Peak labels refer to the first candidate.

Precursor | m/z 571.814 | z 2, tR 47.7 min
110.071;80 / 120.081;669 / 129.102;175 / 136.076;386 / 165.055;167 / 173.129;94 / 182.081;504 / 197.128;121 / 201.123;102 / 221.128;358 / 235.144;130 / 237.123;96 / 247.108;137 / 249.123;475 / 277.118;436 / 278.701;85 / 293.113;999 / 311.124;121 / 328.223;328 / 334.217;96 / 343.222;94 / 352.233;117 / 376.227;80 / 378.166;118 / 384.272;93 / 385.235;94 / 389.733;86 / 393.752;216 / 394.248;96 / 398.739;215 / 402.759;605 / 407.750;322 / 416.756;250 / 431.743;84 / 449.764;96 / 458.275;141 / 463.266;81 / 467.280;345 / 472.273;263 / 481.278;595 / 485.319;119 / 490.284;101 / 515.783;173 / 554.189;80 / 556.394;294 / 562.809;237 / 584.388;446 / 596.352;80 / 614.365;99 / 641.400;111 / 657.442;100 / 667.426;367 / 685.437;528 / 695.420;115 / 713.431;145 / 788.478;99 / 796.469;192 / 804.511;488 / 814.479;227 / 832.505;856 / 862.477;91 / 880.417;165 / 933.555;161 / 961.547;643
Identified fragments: 182.081 is y1, 311.124 is y2, 384.272 is b3, 485.319 is b4, 584.388 is b5, 685.437 is b6, 343.222 is b6^2+, 832.505 is b7, 416.756 is b7^2+, 961.547 is b8, 481.278 is b8^2+, 293.113 is y2-H2O, 667.426 is b6-H2O, 334.217 is b6-H2O^2+, 407.750 is b7-H2O^2+, 472.273 is b8-H2O^2+, 556.394 is a5, 657.442 is a6, 804.511 is a7, 933.555 is a8, 562.809 is precursor-H2O^2+, 173.129 is int(TV-CO), 201.123 is int(TV), 221.128 is int(TF-CO), 249.123 is int(TF), 277.118 is int(FE), 378.166 is int(TFE), 120.081 is immonium F, 136.076 is immonium Y
Sequence: RVKTVTFEY (confident)
Modifications: none
Elemental formula: C53H83N13O15
Explained intensity: 66%
Cleavages seen: 6 of 8
Protein: Cytosolic 10-formyltetrahydrofolate dehydrogenase (ALDH1L1, O75891)
Protein positions: 894-902
Residues the ladder does not order: R1-K3

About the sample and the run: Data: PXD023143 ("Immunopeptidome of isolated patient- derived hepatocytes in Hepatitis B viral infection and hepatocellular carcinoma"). The specimen is from Homo sapiens. Conditions of this sample: extract: HLA-I bound peptides (immunoprecipitation). Protease treatment was omitted before the peptides were measured. Measured on Orbitrap Fusion Lumos (HCD).